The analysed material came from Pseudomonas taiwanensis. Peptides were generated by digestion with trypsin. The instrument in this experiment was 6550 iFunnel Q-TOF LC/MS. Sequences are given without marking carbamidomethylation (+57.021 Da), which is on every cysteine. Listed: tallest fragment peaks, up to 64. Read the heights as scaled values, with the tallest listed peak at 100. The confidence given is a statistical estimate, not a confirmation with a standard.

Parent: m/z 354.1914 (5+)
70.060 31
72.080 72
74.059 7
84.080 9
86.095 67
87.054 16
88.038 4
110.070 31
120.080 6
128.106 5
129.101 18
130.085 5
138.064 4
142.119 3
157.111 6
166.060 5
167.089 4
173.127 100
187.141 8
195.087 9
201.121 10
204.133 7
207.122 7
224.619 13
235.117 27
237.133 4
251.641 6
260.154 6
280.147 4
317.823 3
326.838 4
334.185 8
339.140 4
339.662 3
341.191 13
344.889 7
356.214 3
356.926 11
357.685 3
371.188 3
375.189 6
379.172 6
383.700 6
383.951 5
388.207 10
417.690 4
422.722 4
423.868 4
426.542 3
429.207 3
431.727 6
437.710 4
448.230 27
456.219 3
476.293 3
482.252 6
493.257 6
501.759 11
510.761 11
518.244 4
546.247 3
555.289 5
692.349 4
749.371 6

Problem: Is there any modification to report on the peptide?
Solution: No, nothing to report.

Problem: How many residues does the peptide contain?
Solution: The peptide has 17 residues.

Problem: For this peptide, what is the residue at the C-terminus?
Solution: Residue: lysine (K).

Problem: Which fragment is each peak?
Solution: y1 2+ = 74.059, y2 = 204.133, y3 = 341.191, y4 = 456.219, y5 = 555.289, y6 = 692.349, y7 = 749.371, y7 2+ = 375.189, y8 2+ = 431.727, y9 2+ = 482.252, y10 2+ = 510.761, b2 = 201.121, y1-H2O = 129.101, y1-NH3 = 130.085, y8-H2O 2+ = 422.722, y10-H2O 2+ = 501.759, a2 = 173.127, internal-GH = 195.087, internal-PH-CO = 207.122, internal-PH = 235.117, internal-HV = 237.133, internal-PHV = 334.185, internal-PHVN = 448.230, immonium V = 72.080, immonium K-NH3 = 84.080, immonium L/I = 86.095, immonium N = 87.054, immonium D = 88.038, immonium H = 110.070

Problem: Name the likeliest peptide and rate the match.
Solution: SLPHVNVGTIGHVDHGK
Match probability: 99%
Next best: none